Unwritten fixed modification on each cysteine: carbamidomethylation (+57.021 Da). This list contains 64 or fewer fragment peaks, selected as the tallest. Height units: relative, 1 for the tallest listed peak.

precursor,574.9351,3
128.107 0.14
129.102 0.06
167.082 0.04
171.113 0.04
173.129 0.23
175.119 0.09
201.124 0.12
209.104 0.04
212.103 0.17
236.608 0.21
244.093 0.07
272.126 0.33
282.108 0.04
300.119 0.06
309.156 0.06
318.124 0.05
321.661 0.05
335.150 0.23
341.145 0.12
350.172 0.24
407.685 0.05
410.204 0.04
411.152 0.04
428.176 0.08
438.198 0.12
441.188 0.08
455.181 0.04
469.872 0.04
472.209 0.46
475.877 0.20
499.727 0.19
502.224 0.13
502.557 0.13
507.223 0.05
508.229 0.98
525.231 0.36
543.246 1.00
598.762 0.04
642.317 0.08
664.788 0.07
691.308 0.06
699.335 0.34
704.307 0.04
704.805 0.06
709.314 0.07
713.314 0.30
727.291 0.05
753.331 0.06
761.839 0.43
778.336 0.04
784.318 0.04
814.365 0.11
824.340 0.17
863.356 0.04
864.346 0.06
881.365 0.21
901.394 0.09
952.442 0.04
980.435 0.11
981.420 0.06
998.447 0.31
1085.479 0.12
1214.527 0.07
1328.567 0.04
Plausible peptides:
- VTPPNESPSN(deam)GVAHCR	confident
PTMs: deamidation on N10
Monoisotopic mass: 1721.7791 Da
Error: +2.5 ppm
Intensity explained: 84%
Bonds covered: 14 of 15
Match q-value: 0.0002
Neutral mass: 1721.783 Da
Order taken from the database: V1-T2
What each peak is:
int(VA) 171.113
a2 173.129
y1 175.119
b2 201.124
int(AH) 209.104
int(PN) 212.103
y3++ 236.608
int(NE) 244.093
y4++ 272.126
int(PSN(deam)-H2O) 282.108
int(PSN(deam)) 300.119
int(PPN) 309.156
y2-NH3 318.124
y5++ 321.661
y2 335.150
int(PNE) 341.145
y6++ 350.172
y7++ 407.685
int(TPPN) 410.204
int(PNES) 428.176
int(PPNE) 438.198
y3-NH3 455.181
y3 472.209
y13+++ 475.877
y9++ 499.727
y14+++ 508.229
int(PPNES) 525.231
y4 543.246
y11-H2O++ 598.762
y5 642.317
y12++ 664.788
y6 699.335
y13-H2O++ 704.307
y13-NH3++ 704.805
y13++ 713.314
y14-NH3++ 753.331
y14++ 761.839
y7 814.365
y8 901.394
y9-H2O 980.435
y9-NH3 981.420
y9 998.447
y10 1085.479
y11 1214.527
y12 1328.567

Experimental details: Proteolytic enzyme: trypsin. Fragmentation was done with HCD.